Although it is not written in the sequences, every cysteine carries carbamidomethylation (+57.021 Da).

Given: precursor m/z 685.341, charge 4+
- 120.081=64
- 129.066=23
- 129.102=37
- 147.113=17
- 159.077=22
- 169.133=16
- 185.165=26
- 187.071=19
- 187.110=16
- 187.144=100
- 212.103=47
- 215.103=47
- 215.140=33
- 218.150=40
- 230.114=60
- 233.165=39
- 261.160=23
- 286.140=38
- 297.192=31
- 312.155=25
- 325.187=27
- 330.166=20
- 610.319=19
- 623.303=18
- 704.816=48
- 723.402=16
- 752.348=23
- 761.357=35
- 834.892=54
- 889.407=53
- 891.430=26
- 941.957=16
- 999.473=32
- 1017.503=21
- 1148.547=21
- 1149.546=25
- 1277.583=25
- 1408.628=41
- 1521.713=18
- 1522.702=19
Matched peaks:
120.081  Imm-F
129.066  b2
129.102  y1-H2O
147.113  y1
159.077  int(DA-CO)
187.071  int(DA)
187.144  int(TI-CO)
212.103  b3-H2O
215.103  int(VD)
215.140  int(TI)
218.150  y2
230.114  b3
233.165  int(LF-CO)
261.160  int(LF)
286.140  int(VDA)
312.155  y5^2
325.187  b4-H2O
330.166  y3-NH3
610.319  b7-H2O
623.303  y5
704.816  y11^2
723.402  b8-H2O
752.348  y6
761.357  y12^2
834.892  y13^2
889.407  y7
891.430  y14^2
941.957  y15^2
999.473  y16^2
1017.503  y8
1148.547  y9
1149.546  y9 13C
1277.583  y10
1408.628  y11
1521.713  y12
Match: GATIVDALDTLFIMEMKHEFEEAK
Estimated confidence: 99%
Matched intensity: 92% | Bonds covered: 16 of 23 | Protein match: Mannosyl-oligosaccharide 1,2-alpha-mannosidase IA (MAN1A1, P33908) | Residues: 238-261 | Order not fixed by the main ion series: G1-A2, I4-L8, F20-E22

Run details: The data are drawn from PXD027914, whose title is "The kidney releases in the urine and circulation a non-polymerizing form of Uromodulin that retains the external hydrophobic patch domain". This one is from Homo sapiens. Enzyme used for proteolysis: trypsin. Fragmentation used: HCD.